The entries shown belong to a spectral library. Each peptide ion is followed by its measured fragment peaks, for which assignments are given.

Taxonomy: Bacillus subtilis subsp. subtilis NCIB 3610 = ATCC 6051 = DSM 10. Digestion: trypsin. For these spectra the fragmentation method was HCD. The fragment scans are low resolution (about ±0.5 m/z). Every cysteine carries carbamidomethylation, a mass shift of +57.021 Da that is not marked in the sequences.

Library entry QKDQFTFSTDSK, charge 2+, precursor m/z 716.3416
(207.02, 8)
(216.15, 22)
(217.18, 11)
(221.09, 13)
(222.21, 21)
(223.15, 10)
(226.26, 9)
(228.06, 10)
(231.17, 12)
(234.10, 100) y2
(234.96, 15)
(239.14, 70) b2-H2O
(240.09, 66)
(241.26, 8)
(244.08, 77)
(249.08, 16)
(257.22, 12) b2
(258.14, 10)
(262.16, 10)
(272.13, 11)
(281.12, 16)
(282.10, 11)
(285.23, 9)
(303.11, 16)
(303.99, 10)
(309.09, 15)
(312.20, 9)
(336.28, 9)
(337.36, 20)
(342.06, 10)
(343.19, 13)
(345.07, 15)
(346.24, 10)
(347.11, 10)
(349.19, 34) y3
(354.06, 13) b3-H2O
(355.09, 52) b3-NH3
(359.20, 10)
(360.31, 9)
(371.03, 11)
(372.10, 28) b3
(373.00, 9) b3 13C
(385.09, 11)
(387.19, 9)
(391.09, 15)
(399.99, 9)
(414.16, 18)
(417.18, 12)
(420.19, 14)
(422.95, 14)
(432.31, 16)
(447.22, 9)
(450.13, 43) y4
(455.22, 9)
(457.01, 14)
(466.03, 9)
(475.16, 11)
(482.27, 9) b4-H2O
(483.17, 14) b4-NH3
(484.27, 9)
(488.16, 9)
(490.13, 9)
(492.12, 13)
(497.98, 12)
(527.17, 9)
(532.22, 11)
(537.26, 42) y5
(538.31, 13) y5 13C
(542.25, 9)
(567.16, 10)
(585.20, 15)
(602.10, 31)
(603.12, 8)
(613.08, 10)
(652.20, 9)
(652.96, 11)
(665.08, 10)
(673.20, 21)
(682.13, 10)
(684.20, 46) y6
(685.59, 10)
(688.14, 13)
(698.24, 37)
(699.26, 28)
(707.17, 40) prec-H2O^2
(707.85, 75)
(767.40, 9)
(785.35, 47) y7
(786.30, 12) y7 13C
(794.36, 36)
(877.44, 9)
(893.47, 13)
(932.22, 32) y8
(933.28, 13) y8 13C
(1043.38, 11) y9-NH3
(1060.36, 10) y9
(1175.47, 42) y10
(1176.52, 25) y10 13C
(1180.56, 25)
(1181.56, 12)
Reliability: 0.99

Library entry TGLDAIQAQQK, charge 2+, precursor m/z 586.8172
(201.16, 10)
(212.20, 7)
(213.20, 7)
(215.11, 8)
(226.18, 8)
(227.15, 14)
(229.10, 24)
(230.19, 10)
(231.14, 6)
(239.14, 8)
(240.23, 15)
(241.10, 7)
(242.16, 11)
(244.13, 13) a3
(248.26, 7)
(249.21, 8)
(254.13, 9) b3-H2O
(255.18, 6)
(255.92, 7)
(257.10, 20) y2-H2O
(258.18, 21)
(268.08, 7)
(272.19, 19) b3
(275.12, 18) y2
(284.09, 7)
(286.23, 15)
(287.13, 6)
(294.11, 7)
(298.28, 7)
(300.09, 23)
(301.26, 7)
(310.07, 6)
(311.10, 10)
(312.12, 15)
(313.21, 16)
(327.15, 19)
(328.19, 12)
(329.15, 11)
(330.13, 15)
(341.20, 10)
(344.13, 19)
(345.17, 10)
(355.13, 6)
(357.08, 11)
(367.24, 10)
(369.15, 19) b4-H2O
(373.16, 11)
(385.15, 19) y3-H2O
(386.18, 23) y3-NH3
(387.17, 29) b4
(394.06, 8)
(395.23, 15)
(403.23, 16) y3
(412.19, 9)
(413.13, 12)
(424.06, 6)
(428.20, 8)
(430.17, 9)
(431.15, 9)
(438.13, 6)
(439.34, 6)
(440.18, 16) b5-H2O
(441.19, 15)
(442.26, 8)
(454.10, 8)
(456.17, 11) y4-H2O
(457.14, 10)
(458.18, 100) b5
(459.09, 11) b5 13C
(470.01, 11)
(471.17, 9)
(474.17, 43) y4
(475.12, 7) y4 13C
(488.08, 11)
(499.03, 7)
(508.14, 7)
(527.49, 9)
(541.27, 9)
(543.10, 10)
(551.27, 8)
(552.21, 8)
(559.16, 11)
(568.39, 8)
(569.25, 89)
(570.17, 19)
(571.27, 9)
(578.10, 10)
(584.27, 12)
(602.27, 52) y5
(603.21, 10) y5 13C
(666.15, 13)
(715.31, 47) y6
(716.38, 9) y6 13C
(786.33, 41) y7
(787.38, 8) y7 13C
(861.36, 7)
(901.52, 70) y8
(902.74, 16)
(1014.38, 9) y9
(1015.25, 7) y9 13C
Reliability: 0.99

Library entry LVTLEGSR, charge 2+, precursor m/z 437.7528
(201.09, 8)
(202.10, 3)
(209.12, 3)
(211.09, 1)
(212.37, 2)
(213.21, 16) b2
(214.13, 2)
(215.15, 6)
(220.05, 1)
(221.07, 1)
(223.16, 1)
(225.23, 1)
(227.05, 1)
(229.12, 3)
(234.09, 2)
(237.13, 3)
(238.09, 2)
(240.17, 2)
(243.04, 2)
(244.08, 1)
(245.16, 2)
(251.06, 3)
(252.09, 5)
(253.14, 2)
(254.06, 2)
(256.10, 1)
(257.19, 1)
(258.10, 2)
(262.12, 2) y2
(263.10, 1)
(268.16, 1)
(270.28, 1)
(281.19, 1)
(284.16, 1)
(286.23, 1)
(291.05, 7)
(296.17, 4) b3-H2O
(301.16, 1)
(302.10, 3) y3-NH3
(303.19, 2)
(314.19, 5) b3
(319.34, 15) y3
(323.02, 1)
(334.77, 2)
(341.15, 1)
(343.98, 2)
(350.12, 2)
(351.20, 1)
(352.66, 3)
(356.18, 2)
(359.20, 2)
(366.08, 1)
(369.12, 1)
(372.45, 7)
(375.27, 1)
(376.21, 2)
(381.15, 2)
(386.10, 1)
(388.03, 8)
(393.39, 2)
(409.09, 3)
(410.23, 3)
(413.22, 2)
(420.05, 5)
(428.88, 9) prec-H2O^2
(430.23, 3) y4-H2O
(431.15, 2)
(432.46, 3)
(442.34, 2)
(448.20, 21) y4
(449.27, 3) y4 13C
(486.21, 1)
(487.27, 2)
(504.12, 2)
(505.80, 4)
(524.20, 2)
(556.18, 1)
(557.31, 2)
(561.23, 15) y5
(562.39, 3) y5 13C
(616.23, 1)
(617.29, 2)
(618.23, 4)
(627.22, 3)
(628.25, 3)
(638.13, 3)
(644.21, 3)
(645.26, 2)
(662.28, 100) y6
(663.34, 13) y6 13C
(672.29, 3)
(675.23, 2)
(688.21, 2)
(704.39, 2)
(726.25, 2)
(727.35, 2)
(743.34, 2) y7-H2O
(753.23, 1)
(761.31, 9) y7
(762.39, 3) y7 13C
Reliability: 0.99

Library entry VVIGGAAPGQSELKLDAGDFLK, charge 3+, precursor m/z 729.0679
(201.10, 9)
(217.07, 12)
(226.05, 8)
(227.12, 10)
(228.13, 14)
(229.14, 19)
(242.12, 9)
(243.14, 11)
(244.13, 16)
(245.15, 13)
(246.20, 14)
(254.12, 9)
(257.17, 21)
(258.17, 11)
(260.11, 12) y2
(261.03, 11)
(262.03, 12)
(263.02, 13)
(270.28, 15)
(271.26, 14)
(272.14, 11)
(283.15, 16)
(299.22, 11)
(304.22, 40)
(312.28, 8) b3
(314.16, 10)
(316.14, 15)
(325.15, 9)
(330.08, 9)
(342.14, 13)
(343.26, 9)
(353.15, 11)
(359.19, 11)
(370.12, 11)
(371.12, 17)
(372.22, 9)
(373.97, 10)
(386.03, 9)
(398.17, 9)
(407.19, 10) y3
(415.04, 9)
(419.18, 13)
(456.28, 9)
(469.08, 10)
(481.07, 9)
(499.17, 9)
(505.25, 10)
(535.22, 9)
(542.16, 10)
(555.39, 9)
(570.08, 10)
(584.24, 11)
(598.03, 10)
(612.19, 9)
(615.35, 9)
(630.07, 8)
(632.31, 12)
(633.97, 14)
(641.90, 8)
(647.11, 9)
(648.26, 12)
(650.18, 22) y6
(652.18, 12)
(670.32, 9)
(683.97, 10)
(694.17, 10)
(695.18, 10)
(701.23, 11)
(711.17, 18)
(712.19, 10)
(723.49, 10)
(740.20, 8)
(750.95, 9)
(760.21, 9)
(761.10, 14) y14^2
(765.21, 9) y7
(776.34, 10)
(784.40, 52)
(800.61, 17)
(805.02, 13)
(809.60, 100) y15^2
(834.83, 36)
(844.99, 36) y16^2
(878.36, 15) y8
(880.53, 10) y17^2
(886.39, 19)
(889.32, 10)
(893.20, 9)
(908.73, 70) y18^2
(928.47, 8)
(937.26, 28)
(937.95, 40) y19^2
(959.12, 79)
(994.25, 33) y20^2
(995.36, 9)
(1006.43, 14) y9
(1007.49, 8) y9 13C
(1022.54, 9)
(1044.05, 22)
(1153.58, 12)
Reliability: 0.99